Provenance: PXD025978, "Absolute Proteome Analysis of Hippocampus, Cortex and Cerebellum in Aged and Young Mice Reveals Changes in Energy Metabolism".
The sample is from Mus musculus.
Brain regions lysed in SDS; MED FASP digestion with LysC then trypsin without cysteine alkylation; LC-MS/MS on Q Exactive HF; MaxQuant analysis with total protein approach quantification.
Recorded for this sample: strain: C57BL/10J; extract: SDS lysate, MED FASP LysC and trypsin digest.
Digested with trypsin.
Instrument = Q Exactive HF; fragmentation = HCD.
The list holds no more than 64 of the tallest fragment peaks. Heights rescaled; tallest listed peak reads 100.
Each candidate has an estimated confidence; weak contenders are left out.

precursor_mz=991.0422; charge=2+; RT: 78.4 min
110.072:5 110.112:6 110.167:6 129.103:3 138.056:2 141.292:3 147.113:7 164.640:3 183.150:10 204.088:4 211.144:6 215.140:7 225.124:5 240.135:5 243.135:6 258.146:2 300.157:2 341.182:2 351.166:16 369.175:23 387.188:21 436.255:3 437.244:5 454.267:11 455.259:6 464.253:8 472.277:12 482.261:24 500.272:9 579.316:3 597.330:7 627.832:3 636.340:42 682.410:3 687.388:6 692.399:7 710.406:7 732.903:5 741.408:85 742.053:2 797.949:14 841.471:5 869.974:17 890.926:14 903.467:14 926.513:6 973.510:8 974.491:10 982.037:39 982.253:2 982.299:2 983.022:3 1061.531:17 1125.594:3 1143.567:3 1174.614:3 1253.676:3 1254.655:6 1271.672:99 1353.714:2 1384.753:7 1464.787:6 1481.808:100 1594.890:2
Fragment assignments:
147.113 y(1) +K
687.388 y(5)
903.467 y(7) +SE
974.491 y(8) +A
1061.531 y(9) +S
1174.614 y(10) +L
1271.672 y(11) +P
636.340 y(11)^2
1384.753 y(12) +L
1481.808 y(13) +P
741.408 y(13)^2
1594.890 y(14) +L
797.949 y(14)^2
841.471 y(15)^2 +S
869.974 y(16)^2 +G
926.513 y(17)^2 +L
243.135 b(2) +EL
300.157 b(3) +G
387.188 b(4) +S
500.272 b(5) +L
597.330 b(6) +P
710.406 b(7) +L
129.103 y(1)-H2O
258.146 y(2)-NH3
1253.676 y(11)-H2O
1254.655 y(11)-NH3
627.832 y(11)-NH3^2
1464.787 y(13)-NH3
732.903 y(13)-NH3^2
225.124 b(2)-H2O
369.175 b(4)-H2O
482.261 b(5)-H2O
579.316 b(6)-H2O
692.399 b(7)-H2O
215.140 a(2)
472.277 a(5)
682.410 a(7)
982.037 p-H2O^2
183.150 internal-LP-CO
211.144 internal-LP
Peptide call: ELGSLPLPLSASEQRQQK
Confidence in the match: 99%
Lower-ranked matches: n/a
PTMs: none
Formula: C85H145N25O29
Calculated mass: 1980.0640 Da
Explained intensity: 84%
Cleavages seen: 13 of 17
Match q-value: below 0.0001
Protein's organism: Mus musculus
Stretches of unproven order: S12-E13, Q14-Q17